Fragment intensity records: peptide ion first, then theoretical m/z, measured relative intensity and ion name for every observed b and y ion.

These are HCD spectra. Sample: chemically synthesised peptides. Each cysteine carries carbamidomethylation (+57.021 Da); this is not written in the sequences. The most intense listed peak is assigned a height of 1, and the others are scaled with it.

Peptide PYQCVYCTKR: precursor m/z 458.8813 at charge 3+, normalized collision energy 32
175.119,0.330 y1;202.634,0.020 y3++;261.123,0.180 b2
282.650,0.080 y4++;303.214,0.110 y2;364.181,0.150 y5++
389.182,0.340 b3;404.262,0.380 y3;413.716,0.070 y6++
493.731,0.200 y7++;557.760,0.100 y8++;564.292,0.990 y4
639.292,0.190 y9++;648.281,0.110 b5;727.356,1.000 y5
811.344,0.020 b6;826.424,0.300 y6;986.455,0.470 y7
1114.513,0.020 y8

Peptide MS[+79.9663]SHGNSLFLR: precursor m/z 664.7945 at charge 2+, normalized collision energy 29
175.119,0.180 y1;288.203,0.080 y2;435.271,0.110 y3
472.259,0.930 y8++;515.775,0.110 y9++;548.355,0.080 y4
635.388,0.180 y5;749.430,0.240 y6;806.452,1.000 y7

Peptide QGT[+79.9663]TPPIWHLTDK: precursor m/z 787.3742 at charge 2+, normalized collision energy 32
147.113,0.090 y1;186.087,0.060 b2;262.140,0.070 y2
363.187,0.190 y3;367.101,0.030 b3;476.271,0.150 y4
505.277,0.080 y8++;553.803,0.630 y9++;613.330,0.250 y5
799.410,0.300 y6;912.494,0.060 y7;1009.547,0.480 y8
1106.599,1.000 y9;1207.647,0.110 y10

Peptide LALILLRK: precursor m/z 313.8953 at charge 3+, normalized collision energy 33
147.113,0.070 y1;185.128,0.340 b2;265.195,0.040 y4++
298.213,0.060 b3;303.214,0.090 y2;321.737,0.030 y5++
378.279,0.020 y6++;416.298,0.380 y3;529.382,1.000 y4
642.466,0.660 y5

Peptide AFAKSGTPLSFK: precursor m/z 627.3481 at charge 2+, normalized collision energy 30
147.113,0.160 y1;219.113,0.390 b2;290.150,0.110 b3
294.181,0.170 y2;380.703,0.020 b8++;381.213,0.160 y3
418.245,0.050 b4;482.777,0.300 y9++;505.277,0.090 b5
518.295,0.320 y10++;562.298,0.010 b6;591.350,0.300 y5
591.830,0.150 y11++;663.346,0.070 b7;692.398,0.040 y6
749.419,0.270 y7;836.451,1.000 y8;873.483,0.040 b9
960.515,0.070 b10;964.546,0.260 y9;1035.583,0.290 y10
1107.583,0.040 b11

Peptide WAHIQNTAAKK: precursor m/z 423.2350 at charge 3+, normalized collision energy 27
147.113,0.360 y1;173.626,0.030 y3++;209.145,0.080 y4++
254.637,0.030 b4++;259.668,0.130 y5++;275.208,0.200 y2
316.690,0.040 y6++;318.666,0.080 b5++;346.245,0.570 y3
375.688,0.070 b6++;380.719,0.020 y7++;395.183,0.410 b3
417.282,1.000 y4;426.212,0.090 b7++;437.261,0.100 y8++
505.791,0.520 y9++;508.267,0.240 b4;518.330,0.330 y5
541.309,0.770 y10++;632.373,0.300 y6;636.325,0.190 b5
750.368,0.170 b6;760.431,0.120 y7;851.416,0.030 b7
873.515,0.120 y8;993.490,0.020 b9

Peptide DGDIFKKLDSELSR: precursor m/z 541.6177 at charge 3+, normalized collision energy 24
173.056,0.182 b2;262.151,0.091 y2;288.083,0.818 b3
375.235,0.273 y3;401.167,0.091 b4;410.214,0.091 y7++
459.258,0.364 b8++;474.261,0.273 y8++;504.278,0.091 y4
516.772,0.909 b9++;538.309,0.273 y9++;591.310,0.545 y5
611.843,1.000 y10++;668.385,0.545 y11++;706.337,0.273 y6
725.899,0.182 y12++